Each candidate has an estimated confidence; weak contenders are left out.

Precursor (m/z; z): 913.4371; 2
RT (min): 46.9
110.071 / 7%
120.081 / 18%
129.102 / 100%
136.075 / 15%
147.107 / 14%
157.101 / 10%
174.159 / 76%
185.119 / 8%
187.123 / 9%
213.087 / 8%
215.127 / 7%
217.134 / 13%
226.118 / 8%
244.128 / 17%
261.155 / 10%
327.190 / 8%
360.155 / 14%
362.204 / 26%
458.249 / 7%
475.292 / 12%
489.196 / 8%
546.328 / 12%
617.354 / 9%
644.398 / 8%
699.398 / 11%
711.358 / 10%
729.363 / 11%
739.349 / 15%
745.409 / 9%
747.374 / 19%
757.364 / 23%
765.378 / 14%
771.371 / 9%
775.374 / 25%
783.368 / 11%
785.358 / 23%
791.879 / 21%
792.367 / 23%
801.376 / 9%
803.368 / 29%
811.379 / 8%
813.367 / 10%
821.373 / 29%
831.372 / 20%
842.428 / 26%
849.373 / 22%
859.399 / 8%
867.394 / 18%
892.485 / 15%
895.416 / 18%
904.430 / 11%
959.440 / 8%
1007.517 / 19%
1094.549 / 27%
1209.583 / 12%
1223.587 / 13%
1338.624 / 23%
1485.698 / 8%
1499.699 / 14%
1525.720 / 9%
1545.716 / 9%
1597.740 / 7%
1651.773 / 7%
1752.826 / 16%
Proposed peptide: VGSPFDESN[Deamidated]FQAAITNK
Assignment confidence: 0.99
Mods: deamidation on N9 | Chemical formula: C80H120N20O29 | Monoisotopic mass: 1824.8530 Da | Precursor error: +3.6 ppm | Explained intensity: 38% | Backbone bonds with an ion: 13 of 16 | Order taken from the database: V1-S3, N16-K17
Peak identities:
y2 +NK	261.155
y3 +T	362.204
y4 +I	475.292
y5 +A	546.328
y6 +A	617.354
y7 +Q	745.409
y8 +F	892.485
y9 +N[Deamidated]	1007.517
y10 +S	1094.549
y11 +E	1223.587
y12 +D	1338.624
y13 +F	1485.698
y14^2 +P	791.879
b3 +VGS	244.128
y14-17^2	783.368
y15-18	1651.773
b3-18	226.118
a2	129.102
precursor-18^2	904.430
int PFD	360.155
int PFDE	489.196
imm(F)	120.081

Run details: Proteolysis was carried out with trypsin.